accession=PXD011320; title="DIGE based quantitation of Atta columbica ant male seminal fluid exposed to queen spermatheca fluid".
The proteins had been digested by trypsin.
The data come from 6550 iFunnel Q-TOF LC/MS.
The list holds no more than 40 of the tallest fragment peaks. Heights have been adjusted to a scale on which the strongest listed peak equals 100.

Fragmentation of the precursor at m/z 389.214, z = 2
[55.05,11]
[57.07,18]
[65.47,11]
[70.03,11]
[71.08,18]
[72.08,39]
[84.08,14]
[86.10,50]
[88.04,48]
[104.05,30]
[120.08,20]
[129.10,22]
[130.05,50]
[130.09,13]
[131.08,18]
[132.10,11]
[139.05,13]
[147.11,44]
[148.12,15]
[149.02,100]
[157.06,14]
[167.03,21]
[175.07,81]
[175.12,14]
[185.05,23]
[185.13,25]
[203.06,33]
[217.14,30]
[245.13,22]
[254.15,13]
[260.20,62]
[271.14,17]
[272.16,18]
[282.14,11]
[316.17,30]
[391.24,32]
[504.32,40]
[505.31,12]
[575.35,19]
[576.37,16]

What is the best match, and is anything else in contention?
DSAIMLK 99%

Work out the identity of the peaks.
K-17 immonium 84.08 | L/I immonium 86.10 | a1 88.04 | M immonium 104.05 | y1-18 129.10 | y1-17 130.09 | y1 147.11 | a2 175.07 | b2-18 185.05 | b2 203.06 | int. IM-28 217.14 | int. IM 245.13 | int. SAI-18 254.15 | y2 260.20 | int. SAI 272.16 | int. AIM 316.17 | y3 391.24 | y4 504.32 | y5 575.35

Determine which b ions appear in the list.
b2.

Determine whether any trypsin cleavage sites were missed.
There are none.